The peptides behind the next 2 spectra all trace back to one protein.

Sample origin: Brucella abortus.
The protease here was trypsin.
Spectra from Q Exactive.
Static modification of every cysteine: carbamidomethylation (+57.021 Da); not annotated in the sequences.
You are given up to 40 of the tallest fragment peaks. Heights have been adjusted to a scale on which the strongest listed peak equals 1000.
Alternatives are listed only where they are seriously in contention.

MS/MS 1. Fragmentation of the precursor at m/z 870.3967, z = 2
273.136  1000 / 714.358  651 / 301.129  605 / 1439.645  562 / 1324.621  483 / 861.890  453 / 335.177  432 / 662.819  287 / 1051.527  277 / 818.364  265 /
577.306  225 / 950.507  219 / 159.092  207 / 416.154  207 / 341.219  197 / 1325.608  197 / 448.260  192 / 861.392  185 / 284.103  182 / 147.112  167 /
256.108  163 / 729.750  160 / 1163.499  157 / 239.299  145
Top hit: NWDSGETHVHELGMK
Est. probability: 0.99
Labelled peaks:
y1 147.112
W immonium 159.092
a2 273.136
b2-NH3 284.103
b2 301.129
y3 335.177
b3 416.154
y4 448.260
y5 577.306
y12^2+ 662.819
y6 714.358
prec-H2O^2+ 861.392
prec-NH3^2+ 861.890
y9 1051.527
b10 1163.499
y12 1324.621
y13 1439.645

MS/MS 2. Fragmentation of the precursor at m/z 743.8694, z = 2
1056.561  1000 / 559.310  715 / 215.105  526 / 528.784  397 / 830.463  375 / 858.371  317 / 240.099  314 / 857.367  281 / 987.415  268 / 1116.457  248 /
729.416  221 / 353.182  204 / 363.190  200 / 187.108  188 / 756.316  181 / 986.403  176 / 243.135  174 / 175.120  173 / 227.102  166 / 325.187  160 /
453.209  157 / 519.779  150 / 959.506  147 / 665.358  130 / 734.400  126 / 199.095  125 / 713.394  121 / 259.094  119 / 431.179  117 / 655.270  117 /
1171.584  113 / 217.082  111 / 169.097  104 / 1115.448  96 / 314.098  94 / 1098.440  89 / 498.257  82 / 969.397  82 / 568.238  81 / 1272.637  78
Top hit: VDTDPETGLPVSEK
Est. probability: 0.99
Labelled peaks:
a2 187.108
b2 215.105
DT internal 217.082
PE internal 227.102
y3 363.190
b4 431.179
PETGL internal 498.257
y10-H2O^2+ 519.779
y10^2+ 528.784
y5 559.310
y7 729.416
y8 830.463
y9 959.506
y10 1056.561
y11 1171.584
y12 1272.637

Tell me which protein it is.
Smp-30/Cgr1 family protein, hypothetical (BruAb1_2105, Q57AD2).

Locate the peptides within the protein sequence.
NWDSGETHVHELGMK (43-57), VDTDPETGLPVSEK (172-185).

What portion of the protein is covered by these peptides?
Covered: 29 of 291 residues = 10%.